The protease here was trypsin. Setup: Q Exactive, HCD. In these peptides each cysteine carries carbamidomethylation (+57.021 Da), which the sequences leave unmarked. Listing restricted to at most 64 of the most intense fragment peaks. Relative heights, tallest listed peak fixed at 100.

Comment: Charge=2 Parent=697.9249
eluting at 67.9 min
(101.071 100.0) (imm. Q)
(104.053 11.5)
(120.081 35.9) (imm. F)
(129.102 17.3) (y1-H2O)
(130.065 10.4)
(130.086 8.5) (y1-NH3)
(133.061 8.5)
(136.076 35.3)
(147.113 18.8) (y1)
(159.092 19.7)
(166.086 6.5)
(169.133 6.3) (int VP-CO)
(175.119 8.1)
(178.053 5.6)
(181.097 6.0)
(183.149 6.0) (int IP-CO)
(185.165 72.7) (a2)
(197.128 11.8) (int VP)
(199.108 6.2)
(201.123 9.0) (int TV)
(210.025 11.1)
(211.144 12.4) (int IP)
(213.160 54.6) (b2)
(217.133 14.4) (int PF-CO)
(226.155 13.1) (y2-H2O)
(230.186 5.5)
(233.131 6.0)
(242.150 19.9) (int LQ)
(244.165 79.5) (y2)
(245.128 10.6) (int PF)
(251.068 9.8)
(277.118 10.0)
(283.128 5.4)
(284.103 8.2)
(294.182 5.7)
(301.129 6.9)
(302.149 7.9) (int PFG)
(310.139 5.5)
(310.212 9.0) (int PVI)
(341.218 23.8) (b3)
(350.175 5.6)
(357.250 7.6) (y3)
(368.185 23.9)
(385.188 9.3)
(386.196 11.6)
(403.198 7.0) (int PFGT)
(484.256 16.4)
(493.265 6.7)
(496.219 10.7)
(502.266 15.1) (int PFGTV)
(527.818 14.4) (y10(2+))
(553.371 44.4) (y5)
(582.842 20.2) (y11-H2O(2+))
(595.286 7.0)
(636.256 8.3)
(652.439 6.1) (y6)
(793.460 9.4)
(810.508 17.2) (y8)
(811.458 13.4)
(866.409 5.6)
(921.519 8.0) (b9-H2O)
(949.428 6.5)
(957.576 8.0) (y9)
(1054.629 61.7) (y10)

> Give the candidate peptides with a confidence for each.
#1 VLQPFGTVPVIPK	almost certain